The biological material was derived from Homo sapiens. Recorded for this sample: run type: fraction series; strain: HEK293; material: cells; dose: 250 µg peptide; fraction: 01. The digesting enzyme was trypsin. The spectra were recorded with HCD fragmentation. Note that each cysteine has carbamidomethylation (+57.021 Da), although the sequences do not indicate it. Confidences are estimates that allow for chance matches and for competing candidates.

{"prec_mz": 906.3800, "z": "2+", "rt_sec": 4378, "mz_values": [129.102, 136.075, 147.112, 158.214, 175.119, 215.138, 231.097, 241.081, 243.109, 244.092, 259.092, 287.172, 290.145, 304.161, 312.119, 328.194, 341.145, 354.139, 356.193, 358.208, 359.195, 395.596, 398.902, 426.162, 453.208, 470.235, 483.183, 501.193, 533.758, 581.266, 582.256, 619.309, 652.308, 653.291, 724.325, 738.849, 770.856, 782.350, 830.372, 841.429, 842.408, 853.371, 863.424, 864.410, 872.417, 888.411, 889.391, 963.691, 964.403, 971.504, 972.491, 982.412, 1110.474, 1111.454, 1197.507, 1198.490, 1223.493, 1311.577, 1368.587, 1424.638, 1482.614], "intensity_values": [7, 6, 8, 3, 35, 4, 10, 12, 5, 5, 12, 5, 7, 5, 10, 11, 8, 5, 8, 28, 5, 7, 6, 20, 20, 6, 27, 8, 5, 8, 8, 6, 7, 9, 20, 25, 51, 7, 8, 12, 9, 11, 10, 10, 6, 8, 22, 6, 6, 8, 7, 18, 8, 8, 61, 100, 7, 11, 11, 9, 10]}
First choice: EEAGGGISEEEAAQ(deam)YDR (secure, 99%)
Modified residues: deamidation on Q14
Mass error: -2.1 ppm
Share of listed intensity explained: 48%
Cleavages seen: 14 of 16
Protein: SUMO-activating enzyme subunit 1 (SAE1, Q9UBE0)
Measured neutral mass: 1810.745 Da
Fragment ions: {"y1": 175.12, "y2": 290.15, "y3": 453.21, "y4": 582.26, "y5": 653.29, "y6": 724.33, "y7": 853.37, "y8": 982.41, "y9": 1111.45, "y10": 1198.49, "y11": 1311.58, "y12": 1368.59, "y14": 1482.61, "b2": 259.09, "b6": 501.19, "y8-H2O": 964.40, "b2-H2O": 241.08, "b3-H2O": 312.12, "b5-H2O": 426.16, "b6-H2O": 483.18, "a2": 231.10, "AGGG internal": 243.11, "imm. Y": 136.08}